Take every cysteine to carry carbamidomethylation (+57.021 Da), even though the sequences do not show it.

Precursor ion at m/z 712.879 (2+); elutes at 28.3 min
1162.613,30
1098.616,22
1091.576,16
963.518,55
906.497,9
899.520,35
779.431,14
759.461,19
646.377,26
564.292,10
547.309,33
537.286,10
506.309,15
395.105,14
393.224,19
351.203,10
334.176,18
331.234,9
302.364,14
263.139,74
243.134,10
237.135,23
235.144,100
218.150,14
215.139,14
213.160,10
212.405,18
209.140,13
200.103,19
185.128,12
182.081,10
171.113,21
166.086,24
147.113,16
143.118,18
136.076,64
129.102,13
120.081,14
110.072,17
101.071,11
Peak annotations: 147.113 (y1 +K), 218.150 (y2 +A), 331.234 (y3 +L), 547.309 (y5 +SE), 646.377 (y6 +V), 759.461 (y7 +I), 906.497 (y8 +M[Oxidation]), 963.518 (y9 +G), 1091.576 (y10 +Q), 1162.613 (y11 +A), 263.139 (b2 +VY), 334.176 (b3 +A), 129.102 (y1-H2O), 899.520 (y9-CH4SO), 537.286 (y10-H2O^2), 1098.616 (y11-CH4SO), 235.144 (a2), 185.128 (LA internal), 200.103 (AQ internal), 213.160 (IV internal), 215.139 (EL-CO internal), 243.134 (EL internal), 101.071 (immonium Q), 136.076 (immonium Y)
Proposed peptide: VYAQGM[Oxidation]IVSELAK (99%)
PTMs: oxidation on M6
Explained intensity: 72%
Bonds covered: 10 of 12
Organism: Legionella pneumophila
Peptide ends: one end was not made by the enzyme
Stretches of unproven order: V1-Y2, S9-E10

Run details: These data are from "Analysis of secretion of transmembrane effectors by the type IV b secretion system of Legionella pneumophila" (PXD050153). Species of origin: Legionella pneumophila. The study asks how transmembrane-domain effectors of Legionella pneumophila are secreted by the type IVb (Dot/Icm) secretion system. Bacterial crude membranes were separated on a sucrose density gradient into 12 fractions, and fractions were analysed by in-gel digestion and LC-MS/MS to profile effector localisation. Some inner membrane samples were urea-extracted before analysis. Proteins were subjected to digestion with trypsin. Tandem mass spectra were obtained on Q Exactive by means of HCD fragmentation.